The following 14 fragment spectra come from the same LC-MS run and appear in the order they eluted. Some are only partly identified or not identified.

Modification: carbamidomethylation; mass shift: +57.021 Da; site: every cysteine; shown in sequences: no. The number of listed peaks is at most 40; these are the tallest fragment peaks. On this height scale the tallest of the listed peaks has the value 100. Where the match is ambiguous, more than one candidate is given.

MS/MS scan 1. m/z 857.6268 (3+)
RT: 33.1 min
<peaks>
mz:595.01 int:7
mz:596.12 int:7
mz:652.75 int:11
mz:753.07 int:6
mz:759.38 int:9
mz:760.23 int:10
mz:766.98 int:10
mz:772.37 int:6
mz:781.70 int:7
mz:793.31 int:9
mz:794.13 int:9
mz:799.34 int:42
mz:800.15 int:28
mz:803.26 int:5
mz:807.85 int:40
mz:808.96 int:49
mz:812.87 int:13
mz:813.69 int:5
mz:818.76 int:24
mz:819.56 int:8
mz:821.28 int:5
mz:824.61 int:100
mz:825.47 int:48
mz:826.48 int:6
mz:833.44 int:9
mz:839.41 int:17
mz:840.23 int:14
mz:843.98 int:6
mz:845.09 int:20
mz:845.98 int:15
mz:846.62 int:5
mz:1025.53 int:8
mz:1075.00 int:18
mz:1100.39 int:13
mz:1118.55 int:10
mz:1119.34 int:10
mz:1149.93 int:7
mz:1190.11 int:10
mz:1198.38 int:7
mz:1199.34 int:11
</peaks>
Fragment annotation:
* 772.37 = y6
* 652.75 = y12++
* 843.98 = y16++
* 1075.00 = y20++
* 1118.55 = y21++ +S
* 799.34 = y22+++ +C
* 793.31 = b17-H3PO4++
* 833.44 = b17-H2O++
* 824.61 = parent-H3PO4+++
Possible sequences:
1) SSCSSCSQSGS[Phospho]ADGGSTN[Deamidated]GCNHER selected as M+1 (confidence 0.65)
2) SSCSSCSQSGS[Phospho]ADGGSTNGCN[Deamidated]HER selected as M+1 (confidence 0.05)

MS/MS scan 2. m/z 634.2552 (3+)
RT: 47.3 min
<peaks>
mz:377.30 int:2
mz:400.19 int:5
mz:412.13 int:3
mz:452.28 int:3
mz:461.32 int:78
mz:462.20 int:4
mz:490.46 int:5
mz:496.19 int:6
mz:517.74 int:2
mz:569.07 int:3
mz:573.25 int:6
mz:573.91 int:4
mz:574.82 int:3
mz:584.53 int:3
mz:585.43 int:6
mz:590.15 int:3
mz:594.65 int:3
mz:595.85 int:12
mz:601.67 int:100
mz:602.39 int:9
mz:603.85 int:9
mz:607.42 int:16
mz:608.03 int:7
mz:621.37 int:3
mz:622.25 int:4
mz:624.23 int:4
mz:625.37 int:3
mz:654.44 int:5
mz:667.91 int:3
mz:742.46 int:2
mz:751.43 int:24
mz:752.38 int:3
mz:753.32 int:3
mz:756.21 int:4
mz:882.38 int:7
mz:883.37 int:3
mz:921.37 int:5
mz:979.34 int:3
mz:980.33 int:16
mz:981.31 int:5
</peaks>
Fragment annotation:
* 496.19 = y4
* 624.23 = y5 +Q
* 753.32 = y6 +E
* 921.37 = y8 +PA
* 461.32 = y8++
* 517.74 = y9++ +L
* 603.85 = y11++ +N[Deamidated]G
* 667.91 = y12++ +Q
* 751.43 = y13++ +S[Phospho]
* 400.19 = b4
* 980.33 = b9
* 882.38 = b9-H3PO4
* 654.44 = b13-H3PO4++
* 601.67 = parent-H3PO4+++
* 883.37 = b9-H3PO4 isotope
* 981.31 = b9 isotope
Possible sequences:
1) GDQVS[Phospho]QN[Deamidated]GLPAEQGS[Phospho]PR (confidence 0.75)

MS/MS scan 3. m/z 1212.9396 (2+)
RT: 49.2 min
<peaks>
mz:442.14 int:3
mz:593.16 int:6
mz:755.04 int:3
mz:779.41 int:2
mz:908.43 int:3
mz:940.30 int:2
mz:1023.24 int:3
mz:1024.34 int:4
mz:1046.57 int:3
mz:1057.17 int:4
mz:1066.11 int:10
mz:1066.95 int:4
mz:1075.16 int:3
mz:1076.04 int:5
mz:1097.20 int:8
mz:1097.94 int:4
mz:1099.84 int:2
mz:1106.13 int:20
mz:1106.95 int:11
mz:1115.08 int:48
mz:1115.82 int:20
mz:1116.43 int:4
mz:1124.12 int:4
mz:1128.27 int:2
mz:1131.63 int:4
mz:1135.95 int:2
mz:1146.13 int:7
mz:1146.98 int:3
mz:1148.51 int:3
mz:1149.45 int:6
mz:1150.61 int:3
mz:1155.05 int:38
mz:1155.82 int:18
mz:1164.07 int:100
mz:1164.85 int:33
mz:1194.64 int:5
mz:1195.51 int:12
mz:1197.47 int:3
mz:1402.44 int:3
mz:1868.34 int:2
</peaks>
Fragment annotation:
* 442.14 = y4
* 1148.51 = y9
* 1402.44 = y11 +S[Phospho]S
* 593.16 = b5
* 779.41 = b7 +SV
* 908.43 = b8 +E
* 1023.24 = b9 +D
* 1164.07 = parent-H3PO4++
Possible sequences:
1) RASYDSVEDS[Phospho]SES[Phospho]ENS[Phospho]PVAR (confidence 0.40)
2) RASYDSVEDSS[Phospho]ES[Phospho]ENS[Phospho]PVAR (confidence 0.20)
3) RASYDSVEDS[Phospho]S[Phospho]ESENS[Phospho]PVAR (confidence 0.15)
The peaks do not settle the modification site.

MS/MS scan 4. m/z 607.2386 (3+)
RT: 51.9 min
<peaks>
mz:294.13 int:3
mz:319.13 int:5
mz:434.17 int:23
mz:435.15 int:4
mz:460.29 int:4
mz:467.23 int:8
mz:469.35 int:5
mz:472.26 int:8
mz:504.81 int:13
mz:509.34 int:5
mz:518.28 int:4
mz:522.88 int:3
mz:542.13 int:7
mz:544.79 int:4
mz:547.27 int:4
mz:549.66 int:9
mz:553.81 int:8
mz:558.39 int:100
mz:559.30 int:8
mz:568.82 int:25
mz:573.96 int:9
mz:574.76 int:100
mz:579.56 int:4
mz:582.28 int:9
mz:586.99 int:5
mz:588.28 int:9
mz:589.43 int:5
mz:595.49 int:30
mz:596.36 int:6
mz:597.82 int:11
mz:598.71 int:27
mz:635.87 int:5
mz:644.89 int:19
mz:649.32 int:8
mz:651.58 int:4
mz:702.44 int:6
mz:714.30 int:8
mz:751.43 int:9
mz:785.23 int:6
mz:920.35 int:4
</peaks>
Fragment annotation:
* 319.13 = y3 +GSR
* 434.17 = y4 +D
* 547.27 = y5 +I
* 714.30 = y6 +S[Phospho]
* 785.23 = y7 +A
* 472.26 = y9++ +SA
* 522.88 = y10++ +T
* 518.28 = b9++
* 553.81 = b10++ +A
* 751.43 = b13++ +S[Phospho]ID
* 649.32 = y13-H3PO4++
* 469.35 = b9-H3PO4++
* 504.81 = b10-H3PO4++
* 588.28 = b11-H3PO4++
* 644.89 = b12-H3PO4++
* 702.44 = b13-H3PO4++
* 574.76 = parent-H3PO4+++
* 435.15 = y4 isotope
Possible sequences:
1) S[Phospho]RTAS[Phospho]LTSAAS[Phospho]IDGSR (confidence 0.30)
2) SRT[Phospho]AS[Phospho]LTSAAS[Phospho]IDGSR (confidence 0.15)
3) S[Phospho]RTASLT[Phospho]SAAS[Phospho]IDGSR (confidence 0.15)
4) S[Phospho]RTASLTS[Phospho]AAS[Phospho]IDGSR (confidence 0.10)
The peaks do not settle the modification site.

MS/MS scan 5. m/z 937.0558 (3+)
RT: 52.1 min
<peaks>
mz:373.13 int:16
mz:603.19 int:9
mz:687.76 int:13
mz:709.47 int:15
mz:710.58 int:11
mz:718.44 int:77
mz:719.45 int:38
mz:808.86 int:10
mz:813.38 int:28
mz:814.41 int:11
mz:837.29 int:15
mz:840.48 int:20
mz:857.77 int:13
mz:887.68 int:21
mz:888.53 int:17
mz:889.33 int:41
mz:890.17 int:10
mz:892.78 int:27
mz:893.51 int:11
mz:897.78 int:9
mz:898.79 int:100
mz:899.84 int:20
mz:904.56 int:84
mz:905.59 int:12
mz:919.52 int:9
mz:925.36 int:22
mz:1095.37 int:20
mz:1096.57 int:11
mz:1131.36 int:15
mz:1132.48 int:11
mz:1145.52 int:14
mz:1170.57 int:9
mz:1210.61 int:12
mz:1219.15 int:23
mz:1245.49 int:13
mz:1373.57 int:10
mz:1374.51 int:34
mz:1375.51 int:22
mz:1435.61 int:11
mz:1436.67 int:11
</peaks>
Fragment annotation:
* 373.13 = y3 +PEK
* 603.19 = y5 +TE
* 813.38 = y7 +PL
* 1095.37 = y9 +TT[Phospho]
* 1435.61 = y12 +PNE
* 718.44 = y12++
* 889.33 = y15++ +VNE
* 1131.36 = b10
* 1245.49 = b11 +N
* 1374.51 = b12 +E
* 857.77 = b15++ +PNE
* 1219.15 = b21++
* 709.47 = y12-H2O++
* 837.29 = b8-H3PO4
* 1373.57 = b13-H3PO4
* 808.86 = b15-H3PO4++
* 1145.52 = b20-H2O++
* 687.76 = b12++ or b13-H3PO4++
* 904.56 = parent-H3PO4+++
* 814.41 = y7 isotope
* 1132.48 = b10 isotope
* 1375.51 = b12 isotope
* 1436.67 = y12 isotope
Possible sequences:
1) IT[Phospho]N[Deamidated]HEDGSPVNEPNETT[Phospho]PLTEPEK (confidence 0.40)
2) IT[Phospho]NHEDGSPVN[Deamidated]EPNETT[Phospho]PLTEPEK (confidence 0.30)

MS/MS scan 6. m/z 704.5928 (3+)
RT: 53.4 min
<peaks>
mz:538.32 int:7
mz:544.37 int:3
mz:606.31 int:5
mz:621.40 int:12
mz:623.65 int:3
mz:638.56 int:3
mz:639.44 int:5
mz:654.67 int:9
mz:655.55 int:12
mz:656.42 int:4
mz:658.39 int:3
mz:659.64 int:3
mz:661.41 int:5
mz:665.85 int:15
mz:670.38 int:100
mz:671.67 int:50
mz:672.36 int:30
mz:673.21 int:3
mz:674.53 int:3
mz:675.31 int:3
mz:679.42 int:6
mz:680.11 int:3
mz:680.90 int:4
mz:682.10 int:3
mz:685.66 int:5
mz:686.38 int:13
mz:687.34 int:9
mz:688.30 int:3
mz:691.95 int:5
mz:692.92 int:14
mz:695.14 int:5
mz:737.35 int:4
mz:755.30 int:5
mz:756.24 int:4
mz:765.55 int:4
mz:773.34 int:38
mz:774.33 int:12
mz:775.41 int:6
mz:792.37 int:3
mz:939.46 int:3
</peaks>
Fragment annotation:
* 538.32 = y9++
* 670.38 = y11++ +PS[Phospho]
* 773.34 = b8
* 939.46 = b10-H3PO4
* 621.40 = y11-H3PO4++ or y10++
* 671.67 = parent-H3PO4+++
* 774.33 = b8 isotope
Possible sequences:
1) M[Oxidation]GPSSSPIPS[Phospho]PS[Phospho]PS[Phospho]PTDSK (confidence 0.20)
2) M[Oxidation]GPSSSPIPS[Phospho]PSPS[Phospho]PTDS[Phospho]K (confidence 0.10)
3) M[Oxidation]GPSSSPIPS[Phospho]PS[Phospho]PSPTDS[Phospho]K (confidence 0.10)
The peaks do not settle the modification site.

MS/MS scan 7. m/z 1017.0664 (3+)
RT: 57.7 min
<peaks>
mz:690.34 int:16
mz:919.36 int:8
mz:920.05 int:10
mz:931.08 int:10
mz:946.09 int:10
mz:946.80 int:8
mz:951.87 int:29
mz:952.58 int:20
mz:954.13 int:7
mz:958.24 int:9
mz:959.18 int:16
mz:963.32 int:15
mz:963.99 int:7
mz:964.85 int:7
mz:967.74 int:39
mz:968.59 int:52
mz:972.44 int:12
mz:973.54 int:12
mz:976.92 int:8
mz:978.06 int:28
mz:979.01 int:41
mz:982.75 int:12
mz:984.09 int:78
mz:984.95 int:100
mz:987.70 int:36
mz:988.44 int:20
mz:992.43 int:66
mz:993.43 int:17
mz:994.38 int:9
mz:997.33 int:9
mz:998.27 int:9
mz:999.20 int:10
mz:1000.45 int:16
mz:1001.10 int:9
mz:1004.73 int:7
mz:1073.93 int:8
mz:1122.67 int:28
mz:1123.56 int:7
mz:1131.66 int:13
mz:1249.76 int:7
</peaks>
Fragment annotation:
* 690.34 = y6
* 1122.67 = y20++
* 967.74 = y18-H3PO4++
* 1131.66 = b20-H3PO4++
* 984.09 = parent-H3PO4+++
Possible sequences:
1) LQDS[Phospho]S[Phospho]DPDTGSEEEVSSRLS[Phospho]PPHSPR (confidence 0.25)

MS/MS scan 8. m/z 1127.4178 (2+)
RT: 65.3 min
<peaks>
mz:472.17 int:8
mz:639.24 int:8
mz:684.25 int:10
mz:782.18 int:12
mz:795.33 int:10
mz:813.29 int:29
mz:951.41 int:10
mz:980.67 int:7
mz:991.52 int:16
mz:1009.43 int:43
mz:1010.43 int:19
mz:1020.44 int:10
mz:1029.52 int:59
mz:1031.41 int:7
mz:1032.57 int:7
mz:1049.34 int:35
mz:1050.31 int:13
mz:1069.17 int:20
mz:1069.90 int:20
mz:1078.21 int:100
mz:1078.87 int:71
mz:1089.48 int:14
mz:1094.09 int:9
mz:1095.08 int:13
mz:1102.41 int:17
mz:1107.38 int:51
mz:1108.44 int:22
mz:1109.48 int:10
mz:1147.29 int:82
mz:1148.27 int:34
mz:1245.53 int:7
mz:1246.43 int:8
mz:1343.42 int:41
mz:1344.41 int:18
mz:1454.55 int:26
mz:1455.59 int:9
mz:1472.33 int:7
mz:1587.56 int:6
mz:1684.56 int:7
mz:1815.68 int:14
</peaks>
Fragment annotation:
* 472.17 = y4
* 1050.31 = y8
* 1147.29 = y9 +P
* 1246.43 = y10 +V
* 1343.42 = y11 +P
* 1472.33 = y12 +E
* 1587.56 = y13 +D
* 1815.68 = y15 +PM
* 782.18 = b7
* 1107.38 = b10 +EPV
* 1049.34 = y9-H3PO4
* 1245.53 = y11-H3PO4
* 1454.55 = y12-H2O
* 684.25 = b7-H3PO4
* 813.29 = b8-H3PO4
* 1009.43 = b10-H3PO4
* 1089.48 = b10-H2O
* 1684.56 = b15-H3PO4
* 1078.21 = parent-H3PO4++
* 1010.43 = b10-H3PO4 isotope
* 1108.44 = b10 isotope
* 1148.27 = y9 isotope
* 1344.41 = y11 isotope
* 1455.59 = y12-H2O isotope
Possible sequences:
1) ASLS[Phospho]PMDEPVPDS[Phospho]ES[Phospho]PVEK (confidence 0.80)
2) AS[Phospho]LSPMDEPVPDS[Phospho]ES[Phospho]PVEK (confidence 0.15)
The peaks do not settle the modification site.
Species: Mus musculus

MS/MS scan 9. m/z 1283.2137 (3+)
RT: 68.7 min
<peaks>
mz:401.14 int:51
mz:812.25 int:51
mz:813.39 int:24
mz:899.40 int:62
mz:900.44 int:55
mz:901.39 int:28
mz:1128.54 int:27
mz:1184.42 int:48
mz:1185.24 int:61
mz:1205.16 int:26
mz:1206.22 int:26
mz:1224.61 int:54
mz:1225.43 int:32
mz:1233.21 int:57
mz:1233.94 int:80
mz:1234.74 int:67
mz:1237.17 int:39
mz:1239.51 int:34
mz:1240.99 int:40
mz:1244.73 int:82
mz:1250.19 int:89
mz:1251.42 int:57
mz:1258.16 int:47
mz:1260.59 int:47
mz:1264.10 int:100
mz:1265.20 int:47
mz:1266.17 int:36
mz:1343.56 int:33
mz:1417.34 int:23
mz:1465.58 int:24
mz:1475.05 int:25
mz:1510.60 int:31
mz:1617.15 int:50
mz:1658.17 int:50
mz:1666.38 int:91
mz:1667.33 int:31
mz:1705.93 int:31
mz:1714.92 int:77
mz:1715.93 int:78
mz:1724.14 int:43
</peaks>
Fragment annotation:
* 401.14 = y3 +PER
* 812.25 = y7
* 899.40 = y8 +S
* 1128.54 = y10 +TQ
* 1343.56 = y12 +SQ
* 1475.05 = b27++
* 1724.14 = b32++
* 1465.58 = b27-H2O++
* 1714.92 = b32-H2O++
* 1250.19 = parent-H3PO4+++
* 813.39 = y7 isotope
Possible sequences:
1) QQGLDDAEQGSLS[Phospho]DDAAS[Phospho]VSQIQSQTQSPQSVPER selected as M+1 (confidence 0.15)
2) QQ[Deamidated]GLDDAEQGS[Phospho]LS[Phospho]DDAASVSQIQSQTQSPQSVPER (confidence 0.10)
3) QQGLDDAEQ[Deamidated]GS[Phospho]LS[Phospho]DDAASVSQIQSQTQSPQSVPER (confidence 0.10)
4) Q[Deamidated]QGLDDAEQGS[Phospho]LS[Phospho]DDAASVSQIQSQTQSPQSVPER (confidence 0.05)

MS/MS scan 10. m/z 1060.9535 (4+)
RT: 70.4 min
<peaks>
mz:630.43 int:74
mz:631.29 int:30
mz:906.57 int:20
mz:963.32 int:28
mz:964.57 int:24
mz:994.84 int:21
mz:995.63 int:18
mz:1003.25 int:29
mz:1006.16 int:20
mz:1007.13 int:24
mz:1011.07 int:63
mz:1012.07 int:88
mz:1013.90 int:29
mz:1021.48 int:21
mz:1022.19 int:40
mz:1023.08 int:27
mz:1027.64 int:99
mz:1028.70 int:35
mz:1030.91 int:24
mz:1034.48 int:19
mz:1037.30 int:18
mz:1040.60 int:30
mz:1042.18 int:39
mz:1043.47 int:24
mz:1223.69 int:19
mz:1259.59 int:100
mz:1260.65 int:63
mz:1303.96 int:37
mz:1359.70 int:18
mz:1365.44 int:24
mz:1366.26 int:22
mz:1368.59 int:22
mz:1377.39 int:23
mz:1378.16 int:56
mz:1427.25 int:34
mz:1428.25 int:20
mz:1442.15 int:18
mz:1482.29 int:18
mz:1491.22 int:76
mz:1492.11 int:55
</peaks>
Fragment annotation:
* 906.57 = y7
* 1034.48 = y8 +Q
* 1259.59 = y10 +PQ
* 630.43 = y10++
* 1359.70 = y35+++
* 1377.39 = b24++
* 1427.25 = b25++ +V
* 1491.22 = b26++ +Q
* 1368.59 = b24-H2O++
* 1442.15 = b26-H3PO4++
* 1482.29 = b26-H2O++
* 1260.65 = y10 isotope
Possible sequences:
1) YGTELNQGDM[Oxidation]KPPSYDS[Phospho]DEGNETEVQPQQNSQLMWK selected as M+1 (confidence 0.20)
2) YGTELNQGDM[Oxidation]KPPS[Phospho]YDSDEGNETEVQPQQNSQLMWK selected as M+1 (confidence 0.20)
3) YGTELNQGDM[Oxidation]KPPSYDSDEGNET[Phospho]EVQPQQNSQLMWK selected as M+1 (confidence 0.10)
4) YGT[Phospho]ELNQGDM[Oxidation]KPPSYDSDEGNETEVQPQQNSQLMWK selected as M+1 (confidence 0.10)
The peaks do not settle the modification site.

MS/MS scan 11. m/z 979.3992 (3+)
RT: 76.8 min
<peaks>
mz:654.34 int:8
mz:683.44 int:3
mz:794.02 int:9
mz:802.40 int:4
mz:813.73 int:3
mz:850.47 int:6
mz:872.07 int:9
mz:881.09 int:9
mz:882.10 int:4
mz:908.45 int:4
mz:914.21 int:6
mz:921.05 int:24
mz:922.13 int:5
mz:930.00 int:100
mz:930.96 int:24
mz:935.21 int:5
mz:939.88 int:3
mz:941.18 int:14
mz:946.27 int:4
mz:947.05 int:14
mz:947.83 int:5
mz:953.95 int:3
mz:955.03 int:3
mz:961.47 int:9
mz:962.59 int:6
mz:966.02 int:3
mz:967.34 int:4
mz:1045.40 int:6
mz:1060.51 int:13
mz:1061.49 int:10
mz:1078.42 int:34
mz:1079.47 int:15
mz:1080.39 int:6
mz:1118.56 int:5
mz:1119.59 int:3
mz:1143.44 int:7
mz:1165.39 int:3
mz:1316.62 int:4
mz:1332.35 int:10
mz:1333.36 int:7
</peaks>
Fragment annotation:
* 967.34 = y7
* 1165.39 = y9 +PT
* 1332.35 = y10 +S[Phospho]
* 802.40 = y13++ +GTI
* 930.00 = y16++ +PSA
* 1118.56 = y19++ +DYV
* 1078.42 = b10
* 921.05 = y16-H2O++
* 961.47 = b9-H2O
* 1143.44 = b21-H2O++
* 794.02 = b16-H2O++ or y13-NH3++
* 881.09 = y15++ or y16-H3PO4++
* 947.05 = parent-H3PO4+++
* 962.59 = b9-H2O isotope
* 1079.47 = b10 isotope
Possible sequences:
1) TEATQGLDYVPSAGTIS[Phospho]PTS[Phospho]S[Phospho]LEEDK (confidence 0.50)
2) TEATQGLDYVPSAGTIS[Phospho]PT[Phospho]SS[Phospho]LEEDK (confidence 0.15)
3) TEATQGLDYVPSAGTIS[Phospho]PT[Phospho]S[Phospho]SLEEDK (confidence 0.10)
The peaks do not settle the modification site.

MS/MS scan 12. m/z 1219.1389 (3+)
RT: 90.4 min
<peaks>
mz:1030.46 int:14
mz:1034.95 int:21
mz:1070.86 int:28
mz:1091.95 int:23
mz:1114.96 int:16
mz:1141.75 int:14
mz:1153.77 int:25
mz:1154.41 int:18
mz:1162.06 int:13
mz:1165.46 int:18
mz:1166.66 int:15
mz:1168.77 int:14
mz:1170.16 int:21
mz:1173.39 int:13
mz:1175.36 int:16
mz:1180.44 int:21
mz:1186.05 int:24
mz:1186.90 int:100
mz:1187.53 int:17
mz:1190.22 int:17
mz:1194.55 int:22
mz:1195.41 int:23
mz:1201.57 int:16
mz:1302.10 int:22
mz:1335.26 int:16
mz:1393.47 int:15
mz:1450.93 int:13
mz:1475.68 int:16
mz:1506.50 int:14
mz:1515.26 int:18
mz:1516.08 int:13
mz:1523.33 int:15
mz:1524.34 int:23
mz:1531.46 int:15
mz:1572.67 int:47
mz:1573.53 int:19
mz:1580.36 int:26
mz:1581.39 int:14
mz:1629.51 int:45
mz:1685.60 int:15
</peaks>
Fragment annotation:
* 1034.95 = y16++
* 1070.86 = y17++ +A
* 1393.47 = y22++
* 1450.93 = y23++ +D
* 1515.26 = y24++ +E
* 1629.51 = y26++ +LD
* 1685.60 = y27++ +L
* 1162.06 = y28+++ +L
* 1195.41 = y9-H2O
* 1572.67 = y12 or y25++
* 1186.90 = parent-H3PO4+++
Possible sequences:
1) DGLLLDEDEEEEEAAES[Phospho]EEDDNLS[Phospho]S[Phospho]VLHQR (confidence 0.35)

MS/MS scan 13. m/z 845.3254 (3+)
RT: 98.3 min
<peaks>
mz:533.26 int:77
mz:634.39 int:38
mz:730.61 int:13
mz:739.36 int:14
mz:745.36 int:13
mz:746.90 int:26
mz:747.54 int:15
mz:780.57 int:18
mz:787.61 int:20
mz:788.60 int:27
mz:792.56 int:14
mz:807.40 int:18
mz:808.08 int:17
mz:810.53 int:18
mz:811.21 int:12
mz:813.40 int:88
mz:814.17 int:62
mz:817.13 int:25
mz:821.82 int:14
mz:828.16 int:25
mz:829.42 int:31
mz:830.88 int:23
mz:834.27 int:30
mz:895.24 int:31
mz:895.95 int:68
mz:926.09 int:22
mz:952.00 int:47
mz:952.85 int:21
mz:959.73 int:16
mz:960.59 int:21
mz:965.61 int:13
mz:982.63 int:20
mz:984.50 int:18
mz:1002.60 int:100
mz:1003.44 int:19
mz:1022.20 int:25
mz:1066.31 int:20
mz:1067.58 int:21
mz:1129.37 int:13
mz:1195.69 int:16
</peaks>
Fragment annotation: none
Possible sequences: not identified

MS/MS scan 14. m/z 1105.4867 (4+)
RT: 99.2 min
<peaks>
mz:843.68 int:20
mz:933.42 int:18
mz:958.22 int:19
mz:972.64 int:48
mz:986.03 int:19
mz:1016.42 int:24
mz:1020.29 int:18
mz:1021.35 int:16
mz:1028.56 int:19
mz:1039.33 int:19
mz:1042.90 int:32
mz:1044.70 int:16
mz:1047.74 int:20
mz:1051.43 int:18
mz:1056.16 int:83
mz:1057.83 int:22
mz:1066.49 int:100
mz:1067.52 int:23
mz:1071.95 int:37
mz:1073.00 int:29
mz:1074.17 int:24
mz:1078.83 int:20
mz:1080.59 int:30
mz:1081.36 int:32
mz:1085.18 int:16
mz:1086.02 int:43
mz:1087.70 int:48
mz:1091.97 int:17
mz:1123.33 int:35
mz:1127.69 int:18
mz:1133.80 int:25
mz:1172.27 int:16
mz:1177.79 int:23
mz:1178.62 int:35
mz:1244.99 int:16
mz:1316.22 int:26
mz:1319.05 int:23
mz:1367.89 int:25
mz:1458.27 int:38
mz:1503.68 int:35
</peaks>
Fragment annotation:
* 1123.33 = y9
* 1066.49 = y18++
* 1172.27 = y20++ +VI
* 1244.99 = y22++ +GS
* 1458.27 = y26++
* 972.64 = y26+++
* 1133.80 = y31+++
* 1367.89 = y37+++
* 1503.68 = b14
* 1087.70 = b21++
* 1178.62 = b23-H2O++
* 1080.59 = parent-H3PO4++++
Possible sequences:
1) TSEFPTPLFSGPLEPVACGSVISEGS[Phospho]PLTEQEESS[Phospho]PSHDR selected as M+1 (confidence 0.35)
2) TSEFPTPLFSGPLEPVACGSVISEGS[Phospho]PLTEQEES[Phospho]SPSHDR selected as M+1 (confidence 0.10)
3) TSEFPTPLFSGPLEPVACGSVISEGS[Phospho]PLTEQEESSPS[Phospho]HDR selected as M+1 (confidence 0.10)
The peaks do not settle the modification site.

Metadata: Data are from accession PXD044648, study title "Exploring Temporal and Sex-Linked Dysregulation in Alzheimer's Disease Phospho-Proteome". Organism of origin: Mus musculus. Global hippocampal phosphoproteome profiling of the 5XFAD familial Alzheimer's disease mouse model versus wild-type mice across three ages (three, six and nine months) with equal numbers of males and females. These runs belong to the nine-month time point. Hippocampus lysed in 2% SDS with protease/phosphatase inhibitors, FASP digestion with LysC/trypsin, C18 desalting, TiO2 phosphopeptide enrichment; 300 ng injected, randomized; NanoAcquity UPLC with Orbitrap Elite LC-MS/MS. Cleavage enzyme: trypsin. Precursors were fragmented using CID; instrument: LTQ Orbitrap Elite. Fragment tolerance: 0.5 m/z.